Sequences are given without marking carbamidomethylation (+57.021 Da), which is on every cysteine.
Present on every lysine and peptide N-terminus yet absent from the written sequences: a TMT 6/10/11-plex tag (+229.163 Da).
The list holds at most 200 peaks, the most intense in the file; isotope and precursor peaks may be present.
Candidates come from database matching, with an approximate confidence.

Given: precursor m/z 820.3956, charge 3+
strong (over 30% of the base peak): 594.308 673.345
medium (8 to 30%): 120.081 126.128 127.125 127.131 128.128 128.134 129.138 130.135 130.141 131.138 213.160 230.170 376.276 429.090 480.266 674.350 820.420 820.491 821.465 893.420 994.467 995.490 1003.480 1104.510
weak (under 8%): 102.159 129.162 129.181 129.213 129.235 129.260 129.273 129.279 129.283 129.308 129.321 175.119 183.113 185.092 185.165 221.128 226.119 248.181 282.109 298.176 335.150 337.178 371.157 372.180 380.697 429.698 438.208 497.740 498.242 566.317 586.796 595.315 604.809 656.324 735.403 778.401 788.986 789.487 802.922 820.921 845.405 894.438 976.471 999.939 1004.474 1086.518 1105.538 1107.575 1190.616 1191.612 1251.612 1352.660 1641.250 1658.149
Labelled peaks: imm F 120.081; tag reporter 126.128; tag reporter 127.125; tag reporter 127.131; tag reporter 128.128; tag reporter 128.134; tag reporter 129.138; tag reporter 130.135; tag reporter 130.141; tag reporter 131.138; y1 175.119; int. PS 185.092; int. PQ 226.119; cleaved tag 230.170; y2 335.150; y5++ 337.178; int. TGDP 371.157; b2 480.266; a3 566.317; b3 594.308; b3 iso1 595.315; y5-NH3 656.324; y5 673.345; y5 iso1 674.350; b6 893.420; b7 994.467; y10 1104.510
Proposed peptide: SYNPSDTITFTGTGDPQLCR, firm
Mods: only the fixed ones | Mass error: +0.5 ppm | Share of listed intensity explained: 57% | Source protein: Ectonucleoside triphosphate diphosphohydrolase 3 (Entpd3, A0A0G2K5S7) | Position in protein: 320-339

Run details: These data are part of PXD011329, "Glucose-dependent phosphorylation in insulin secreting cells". The analysed material came from Rattus norvegicus. The study asks how glucose stimulation changes protein phosphorylation and kinase activity over time in insulin-secreting rat beta-cells. INS-1E cells were exposed to high glucose (16.7 mM) or kept at low glucose (2.5 mM) for 5, 30 and 60 min. Samples were TMT10plex-multiplexed, so each run holds several conditions, and both phospho-enriched and non-enriched fractions were analysed. Sample conditions: strain: INS-1E; material: cell lysate; medium: Krebs-Ringer bicarbonate HEPES buffer; multiplexed conditions: high glucose 16.7 mM and low glucose 2.5 mM at 5, 30 and 60 min. The protease here was trypsin. MS instrument: LTQ Orbitrap Elite.